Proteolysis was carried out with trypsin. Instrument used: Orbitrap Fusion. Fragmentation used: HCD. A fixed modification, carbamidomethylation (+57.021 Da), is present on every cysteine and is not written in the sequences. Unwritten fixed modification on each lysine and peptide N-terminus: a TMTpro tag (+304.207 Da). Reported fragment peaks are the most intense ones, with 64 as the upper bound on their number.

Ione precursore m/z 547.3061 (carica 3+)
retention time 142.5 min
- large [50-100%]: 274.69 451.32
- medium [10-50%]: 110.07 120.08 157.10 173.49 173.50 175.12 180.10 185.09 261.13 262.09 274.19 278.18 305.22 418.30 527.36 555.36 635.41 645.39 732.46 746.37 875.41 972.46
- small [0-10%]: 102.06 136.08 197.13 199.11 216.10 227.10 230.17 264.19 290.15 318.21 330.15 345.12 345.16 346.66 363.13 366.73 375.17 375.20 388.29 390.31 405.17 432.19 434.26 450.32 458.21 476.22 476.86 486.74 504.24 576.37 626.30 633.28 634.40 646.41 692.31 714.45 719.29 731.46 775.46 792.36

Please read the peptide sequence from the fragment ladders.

Charge 3+ and m/z 547.3061 put the neutral mass of the precursor at 1638.896 Da.

y-ion series, C-terminus onward, starting at 19.018 (water plus a proton):
y1 175.12: +156.10 = R
y3 375.20: +200.08 = a gap consistent with A + E
y4 504.24: +129.04 = E
y5 633.28: +129.04 = E
y6 746.37: +113.09 = L/I
y7 875.41: +129.04 = E
y8 972.46: +97.05 = P
The gap from the last y ion to the whole peptide (MH+) is 667.44, which corresponds to residues not identified by this step

b ladder as read from the N-terminus, with a proton (1.007) as the base:
b1 418.30: +417.29 = L/I with the terminal +304.21
b2 555.36: +137.06 = H

Joining the ladders at b 555.36 and y 972.46: 113.09 = L/I

These singly charged ions give only part of the sequence: LHLPELEE[200.08 Da]R. Mass does not tell L from I, so L stands for either.

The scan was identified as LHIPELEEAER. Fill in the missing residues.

- AE: calculated 200.080, observed 200.08
The whole peptide comes to 1638.890 Da, against 1638.896 measured.

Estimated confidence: 99%
Identified fragments: 102.06: immonium E; 110.07: immonium H; 175.12: y_1; 278.18: b_2^2; 305.22: intact tag; 375.20: y_3; 390.31: a_1; 418.30: b_1; 486.74: y_8^2; 504.24: y_4; 527.36: a_2; 555.36: b_2; 633.28: y_5; 746.37: y_6; 875.41: y_7; 972.46: y_8